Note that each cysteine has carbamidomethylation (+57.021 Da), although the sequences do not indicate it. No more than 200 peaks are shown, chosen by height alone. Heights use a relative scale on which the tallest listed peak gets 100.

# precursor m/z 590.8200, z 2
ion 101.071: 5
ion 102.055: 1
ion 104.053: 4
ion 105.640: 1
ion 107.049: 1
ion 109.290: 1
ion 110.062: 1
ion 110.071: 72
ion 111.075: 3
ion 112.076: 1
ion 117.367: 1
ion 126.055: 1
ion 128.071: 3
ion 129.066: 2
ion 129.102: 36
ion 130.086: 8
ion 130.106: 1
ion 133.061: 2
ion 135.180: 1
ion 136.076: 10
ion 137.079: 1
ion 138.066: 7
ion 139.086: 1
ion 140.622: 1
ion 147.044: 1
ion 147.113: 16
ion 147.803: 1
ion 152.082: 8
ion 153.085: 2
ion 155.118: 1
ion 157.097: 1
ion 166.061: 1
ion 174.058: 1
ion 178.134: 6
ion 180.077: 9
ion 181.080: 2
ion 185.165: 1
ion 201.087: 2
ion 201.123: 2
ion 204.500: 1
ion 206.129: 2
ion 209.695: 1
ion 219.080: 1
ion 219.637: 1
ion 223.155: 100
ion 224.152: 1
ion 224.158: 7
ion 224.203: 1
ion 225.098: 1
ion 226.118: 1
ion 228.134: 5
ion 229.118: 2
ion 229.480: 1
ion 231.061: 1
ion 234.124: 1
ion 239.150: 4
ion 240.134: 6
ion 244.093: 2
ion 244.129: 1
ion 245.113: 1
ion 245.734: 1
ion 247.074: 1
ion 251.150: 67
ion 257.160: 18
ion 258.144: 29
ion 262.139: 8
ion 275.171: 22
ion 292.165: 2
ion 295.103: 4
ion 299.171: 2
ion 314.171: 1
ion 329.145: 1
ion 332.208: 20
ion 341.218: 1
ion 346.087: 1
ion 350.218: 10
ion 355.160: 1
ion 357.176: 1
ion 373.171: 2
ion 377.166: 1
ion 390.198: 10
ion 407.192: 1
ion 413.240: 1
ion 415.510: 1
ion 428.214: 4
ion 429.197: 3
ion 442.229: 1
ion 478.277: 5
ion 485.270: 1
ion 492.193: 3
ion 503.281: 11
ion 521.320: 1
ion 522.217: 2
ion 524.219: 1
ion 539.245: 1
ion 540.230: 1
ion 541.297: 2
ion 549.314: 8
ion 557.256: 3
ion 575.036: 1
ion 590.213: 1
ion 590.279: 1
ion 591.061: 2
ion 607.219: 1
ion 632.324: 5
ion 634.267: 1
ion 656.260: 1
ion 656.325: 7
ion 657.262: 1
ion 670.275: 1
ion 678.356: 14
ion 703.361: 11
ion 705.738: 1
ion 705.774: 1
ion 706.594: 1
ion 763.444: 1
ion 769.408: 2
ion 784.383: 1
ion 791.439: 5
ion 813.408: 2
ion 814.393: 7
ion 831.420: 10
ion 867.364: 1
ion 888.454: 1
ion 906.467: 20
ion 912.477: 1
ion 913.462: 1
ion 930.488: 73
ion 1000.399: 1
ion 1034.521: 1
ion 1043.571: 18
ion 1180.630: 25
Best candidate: HIVQAELDQK
How sure: very high, 99%
Mods: none; Calculated monoisotopic mass: 1179.6248 Da; Mass error: +0.6 ppm; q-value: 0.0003; Protein match: Ssr1528 protein (ssr1528, P74769); Residues: 64-73; Taxon: Synechocystis sp.; Residues whose order the peaks leave open: none
Fragment assignments: a(2) = 223.155, y(8) = 930.488, immonium H = 110.071, b(2) = 251.150, y(1)-H2O = 129.102, y(2)-NH3 = 258.144, precursor = 1180.630, y(2) = 275.171, b(8) = 906.467, b(3)-H2O = 332.208, y(9) = 1043.571, y(2)-H2O = 257.160, y(1) = 147.113, b(6) = 678.356, y(4) = 503.281, y(6) = 703.361, b(3) = 350.218, y(7) = 831.420, y(3) = 390.198, y(1)-NH3 = 130.086, b(5) = 549.314, y(7)-NH3 = 814.393, a(2) isotope = 224.158, b(4) = 478.277, internal VQ = 228.134, y(5) = 632.324, immonium Q = 101.071, b(7) = 791.439, internal VQAE = 428.214, immonium H isotope = 111.075, internal AELD = 429.197, y(7)-H2O = 813.408, internal VQA = 299.171, internal AE = 201.087, internal LD-CO = 201.123, internal LD = 229.118, internal DQ = 244.093, y(3)-NH3 = 373.171, b(9) = 1034.521, y(8)-H2O = 912.477, internal IVQ = 341.218, internal LDQ = 357.176, immonium E = 102.055, y(1)-H2O isotope = 130.106, a(7) = 763.444, internal QAE = 329.145, internal QAEL = 442.229, a(5) = 521.320, y(4)-H2O = 485.270, internal AEL = 314.171, b(8)-H2O = 888.454, y(8)-NH3 = 913.462

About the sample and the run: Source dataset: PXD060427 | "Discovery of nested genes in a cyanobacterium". organism=Synechocystis sp. PCC 6803. Sample details: strain: PCC 6803; material: cells; genotype: wild type with plasmid pVZ322S expressing Slr1079-3xFLAG; treatment: bait: Slr1079-3xFLAG; time: 24 h after rhamnose induction; medium: CD medium (high-density cultivation); extract: anti-FLAG co-immunoprecipitation eluate. Digestion: trypsin. Measurements were performed with Q Exactive HF as the instrument. Peaks come from MaxQuant's processed lists, in which most multiply charged fragments are given as 1+.